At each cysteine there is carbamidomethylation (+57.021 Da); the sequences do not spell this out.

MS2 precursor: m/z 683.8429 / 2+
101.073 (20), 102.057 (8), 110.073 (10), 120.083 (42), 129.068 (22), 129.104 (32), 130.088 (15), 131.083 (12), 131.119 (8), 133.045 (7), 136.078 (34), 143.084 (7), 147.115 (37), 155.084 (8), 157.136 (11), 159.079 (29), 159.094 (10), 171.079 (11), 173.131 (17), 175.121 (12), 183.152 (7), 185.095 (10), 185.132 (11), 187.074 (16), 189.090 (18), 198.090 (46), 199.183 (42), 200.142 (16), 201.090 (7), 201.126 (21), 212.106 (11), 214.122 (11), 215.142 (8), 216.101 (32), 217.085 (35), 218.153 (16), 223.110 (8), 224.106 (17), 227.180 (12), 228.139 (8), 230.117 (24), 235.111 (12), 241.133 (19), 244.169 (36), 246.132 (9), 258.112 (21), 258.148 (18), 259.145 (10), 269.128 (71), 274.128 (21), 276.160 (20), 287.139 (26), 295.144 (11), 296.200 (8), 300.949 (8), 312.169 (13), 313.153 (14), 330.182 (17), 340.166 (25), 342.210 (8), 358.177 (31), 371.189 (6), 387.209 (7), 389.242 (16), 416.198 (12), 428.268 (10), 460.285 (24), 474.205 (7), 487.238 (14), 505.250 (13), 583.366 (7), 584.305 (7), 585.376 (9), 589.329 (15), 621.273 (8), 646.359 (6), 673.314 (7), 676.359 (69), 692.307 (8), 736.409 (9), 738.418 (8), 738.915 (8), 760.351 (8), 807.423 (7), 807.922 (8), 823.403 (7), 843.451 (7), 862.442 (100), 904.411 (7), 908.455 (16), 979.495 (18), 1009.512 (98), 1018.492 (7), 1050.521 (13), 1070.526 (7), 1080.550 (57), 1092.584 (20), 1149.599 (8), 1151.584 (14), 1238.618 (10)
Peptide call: GASAAFWSEAIEK (99%)
Calculated monoisotopic mass: 1365.6565 Da | Error: +10.8 ppm | Cleavages seen: 11 of 12 | Species: Carnobacterium maltaromaticum | Order not fixed by the main ion series: G1-A2
Interpreted peaks: {"a2": 101.073, "immonium E": 102.057, "immonium F": 120.083, "b2": 129.068, "y1-H2O": 129.104, "y1-NH3": 130.088, "int. AS-CO": 131.083, "int. AA": 143.084, "y1": 147.115, "int. AI-CO": 157.136, "int. AS": 159.079, "immonium W": 159.094, "int. AI": 185.132, "int. SE-CO": 189.090, "b3-H2O": 198.090, "int. EA": 201.090, "int. ASA-H2O": 212.106, "b3": 216.101, "int. SE": 217.085, "int. ASA": 230.117, "y2-H2O": 258.148, "a4": 259.145, "b4-H2O": 269.128, "y2": 276.160, "b4": 287.139, "a5": 330.182, "b5-H2O": 340.166, "b5": 358.177, "y3": 389.242, "y4": 460.285, "int. WSEA": 474.205, "b6-H2O": 487.238, "b6": 505.250, "y5": 589.329, "b7-H2O": 673.314, "y6": 676.359, "b8-H2O": 760.351, "y7": 862.442, "y8": 1009.512, "y9": 1080.550, "y10": 1151.584, "y11": 1238.618}

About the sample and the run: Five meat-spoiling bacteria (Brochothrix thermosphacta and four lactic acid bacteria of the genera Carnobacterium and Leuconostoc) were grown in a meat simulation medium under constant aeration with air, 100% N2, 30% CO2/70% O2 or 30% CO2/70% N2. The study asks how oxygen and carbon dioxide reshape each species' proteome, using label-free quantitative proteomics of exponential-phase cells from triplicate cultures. Recorded for this sample: material: bacterial cells; medium: meat simulation medium; time: exponential growth phase. Proteins were digested with trypsin. The peptide ions were fragmented by HCD; the mass spectrometer was Q Exactive HF-X.